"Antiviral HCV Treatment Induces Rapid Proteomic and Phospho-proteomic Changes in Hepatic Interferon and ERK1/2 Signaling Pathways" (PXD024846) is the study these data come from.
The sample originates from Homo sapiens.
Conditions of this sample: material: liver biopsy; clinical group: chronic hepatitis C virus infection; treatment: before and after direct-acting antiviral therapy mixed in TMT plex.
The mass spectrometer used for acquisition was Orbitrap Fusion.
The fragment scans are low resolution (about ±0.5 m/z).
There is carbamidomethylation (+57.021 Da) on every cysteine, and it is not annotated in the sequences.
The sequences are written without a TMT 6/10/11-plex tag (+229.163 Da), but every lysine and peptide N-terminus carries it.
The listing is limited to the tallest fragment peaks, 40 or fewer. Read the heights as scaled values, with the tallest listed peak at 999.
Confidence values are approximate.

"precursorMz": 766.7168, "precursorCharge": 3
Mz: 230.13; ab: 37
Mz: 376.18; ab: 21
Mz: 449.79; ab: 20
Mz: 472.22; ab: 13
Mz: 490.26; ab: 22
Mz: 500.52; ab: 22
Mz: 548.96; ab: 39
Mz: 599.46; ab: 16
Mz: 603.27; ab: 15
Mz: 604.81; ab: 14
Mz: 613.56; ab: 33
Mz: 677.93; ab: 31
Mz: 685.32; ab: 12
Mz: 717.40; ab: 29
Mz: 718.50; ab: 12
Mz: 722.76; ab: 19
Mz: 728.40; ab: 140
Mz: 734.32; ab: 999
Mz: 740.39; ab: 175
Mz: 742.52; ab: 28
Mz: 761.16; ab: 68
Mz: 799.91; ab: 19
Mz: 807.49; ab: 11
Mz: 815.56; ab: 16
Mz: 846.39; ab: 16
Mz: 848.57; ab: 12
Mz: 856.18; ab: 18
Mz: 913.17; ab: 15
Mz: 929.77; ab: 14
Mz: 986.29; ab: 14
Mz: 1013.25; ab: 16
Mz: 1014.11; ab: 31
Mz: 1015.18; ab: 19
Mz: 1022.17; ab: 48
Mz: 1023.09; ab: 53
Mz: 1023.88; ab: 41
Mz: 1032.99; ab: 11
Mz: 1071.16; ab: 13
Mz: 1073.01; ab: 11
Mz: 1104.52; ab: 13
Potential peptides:
#1 LEVNGRES(ph)EEENLNK (prob. 99%)
Modified residues: phosphorylation on S8
Formula: C87[13C]8H159N24[15N]2O37P
Mass error: -0.9 ppm
Matched intensity: 55%
Precursor neutral mass: 2297.129 Da
Annotation: precursor-H3PO4+++ at 734.32; b8-H3PO4++ at 548.96; b9-H3PO4++ at 613.56; b10-H3PO4++ at 677.93; y4+ at 717.40; y2+ at 490.26; y1+ at 376.18; y4+ M+1 at 718.50